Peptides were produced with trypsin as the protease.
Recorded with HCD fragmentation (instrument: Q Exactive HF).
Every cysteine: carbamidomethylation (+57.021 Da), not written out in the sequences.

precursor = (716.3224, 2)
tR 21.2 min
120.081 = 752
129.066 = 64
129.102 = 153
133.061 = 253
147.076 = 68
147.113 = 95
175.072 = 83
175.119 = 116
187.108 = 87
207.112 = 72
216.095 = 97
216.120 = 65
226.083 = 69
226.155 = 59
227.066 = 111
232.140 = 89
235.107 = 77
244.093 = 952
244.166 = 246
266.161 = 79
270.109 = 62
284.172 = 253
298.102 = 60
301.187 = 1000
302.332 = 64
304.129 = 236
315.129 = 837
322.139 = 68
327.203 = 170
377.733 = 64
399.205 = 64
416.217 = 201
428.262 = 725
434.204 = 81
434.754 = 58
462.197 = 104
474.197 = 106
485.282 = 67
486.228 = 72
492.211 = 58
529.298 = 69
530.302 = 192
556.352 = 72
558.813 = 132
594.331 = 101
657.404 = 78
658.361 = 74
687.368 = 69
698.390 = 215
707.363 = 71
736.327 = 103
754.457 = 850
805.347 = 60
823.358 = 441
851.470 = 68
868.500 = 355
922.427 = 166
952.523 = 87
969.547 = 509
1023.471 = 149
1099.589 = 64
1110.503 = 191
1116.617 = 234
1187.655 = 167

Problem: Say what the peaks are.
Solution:
147.11 y1 +K
284.17 y2 +H
486.23 y4 +SD
736.33 y6 +SY
823.36 y7 +S
922.43 y8 +V
1023.47 y9 +T
1110.50 y10 +S
175.07 b2 +SS
322.14 b3 +F
129.10 y1-H2O
266.16 y2-H2O
805.35 y7-H2O
304.13 b3-H2O
492.21 b5-H2O
147.08 a2
120.08 imm F

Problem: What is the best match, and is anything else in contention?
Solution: SSFSTVSSYSDHK (prob. 99%)
Probable second peptide in the scan: DQAFTNPTKPVGR, charge 2, m/z 715.87; its peaks: y1 175.12, y2 232.14, b2 244.09, b3 315.13, y4 428.26, b4 462.20, y6 657.40, y7 754.46, y8 868.50, y9 969.55, y10 1116.62, y11 1187.66